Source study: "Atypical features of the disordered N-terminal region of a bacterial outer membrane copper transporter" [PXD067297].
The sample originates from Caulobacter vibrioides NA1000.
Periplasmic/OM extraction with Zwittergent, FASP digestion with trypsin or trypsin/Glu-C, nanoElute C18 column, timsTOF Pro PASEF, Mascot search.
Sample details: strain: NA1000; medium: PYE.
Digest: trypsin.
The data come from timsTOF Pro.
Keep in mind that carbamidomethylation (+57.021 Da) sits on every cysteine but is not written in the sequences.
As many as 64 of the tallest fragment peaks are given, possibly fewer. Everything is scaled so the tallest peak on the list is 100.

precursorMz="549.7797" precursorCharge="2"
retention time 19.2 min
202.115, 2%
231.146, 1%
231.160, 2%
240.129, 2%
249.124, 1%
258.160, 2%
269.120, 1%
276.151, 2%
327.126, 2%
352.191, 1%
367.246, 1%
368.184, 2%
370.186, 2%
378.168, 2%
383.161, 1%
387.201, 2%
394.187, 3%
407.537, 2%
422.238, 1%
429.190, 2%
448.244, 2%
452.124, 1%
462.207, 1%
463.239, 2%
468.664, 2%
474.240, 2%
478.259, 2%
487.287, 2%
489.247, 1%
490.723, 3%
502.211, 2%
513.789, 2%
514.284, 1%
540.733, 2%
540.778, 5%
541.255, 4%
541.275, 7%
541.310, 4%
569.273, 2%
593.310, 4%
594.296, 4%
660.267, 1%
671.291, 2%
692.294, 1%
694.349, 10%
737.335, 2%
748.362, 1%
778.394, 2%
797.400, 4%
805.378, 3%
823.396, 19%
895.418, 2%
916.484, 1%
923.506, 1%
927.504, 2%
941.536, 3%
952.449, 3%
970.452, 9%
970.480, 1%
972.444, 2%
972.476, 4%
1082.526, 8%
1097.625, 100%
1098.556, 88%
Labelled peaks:
  240.13 y(5)++
  258.16 b(2)-H2O
  387.20 b(3)-H2O
  422.24 y(4)
  540.78 precursor-H2O++
  541.28 precursor-NH3++
  593.31 y(7)
  694.35 y(8)
  805.38 y(9)-H2O
  823.40 y(9)
  895.42 b(9)
  952.45 b(10)
  970.45 y(10)
  1098.56 precursor
Match: KFQ[Deamidated]TGGGFAGK, probability 99%
Modifications: deamidation on Q3; Elemental formula: C50H75N13O15; Precursor mass error: -5.2 ppm; Explained intensity: 43%; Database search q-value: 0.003; Protein: OAR protein (CCNA_00974, A0A0H3C6X0); Location: 540-550; Species: Caulobacter vibrioides; Observed mass: 1097.545 Da; Residues the ladder does not order: F8-A9